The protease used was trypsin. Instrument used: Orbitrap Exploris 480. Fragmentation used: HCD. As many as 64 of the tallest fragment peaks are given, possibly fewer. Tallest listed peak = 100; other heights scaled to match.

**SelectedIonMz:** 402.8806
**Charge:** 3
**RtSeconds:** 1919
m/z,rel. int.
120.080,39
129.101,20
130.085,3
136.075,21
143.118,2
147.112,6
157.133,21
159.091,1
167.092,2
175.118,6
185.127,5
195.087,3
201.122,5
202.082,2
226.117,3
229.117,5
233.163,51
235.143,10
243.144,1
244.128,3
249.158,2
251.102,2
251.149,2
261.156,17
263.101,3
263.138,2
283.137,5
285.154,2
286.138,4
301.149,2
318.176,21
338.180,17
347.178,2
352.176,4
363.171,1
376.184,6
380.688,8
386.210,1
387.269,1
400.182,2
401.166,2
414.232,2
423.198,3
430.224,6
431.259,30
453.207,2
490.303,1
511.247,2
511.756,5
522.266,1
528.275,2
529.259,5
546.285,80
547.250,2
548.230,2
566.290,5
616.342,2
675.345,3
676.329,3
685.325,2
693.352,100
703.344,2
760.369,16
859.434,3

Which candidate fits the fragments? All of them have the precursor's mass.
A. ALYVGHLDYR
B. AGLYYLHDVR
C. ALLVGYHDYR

Answer: A

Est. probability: 0.99
Ions assigned: [(136.075, "immonium Y"), (157.133, "a2"), (338.180, "y2"), (760.369, "y6"), (380.688, "y6++"), (430.224, "y7++"), (175.118, "y1"), (566.290, "y4"), (185.127, "b2"), (511.756, "y8++"), (352.176, "y5++"), (859.434, "y7"), (423.198, "internal-GHLD"), (453.207, "y3"), (703.344, "y5")]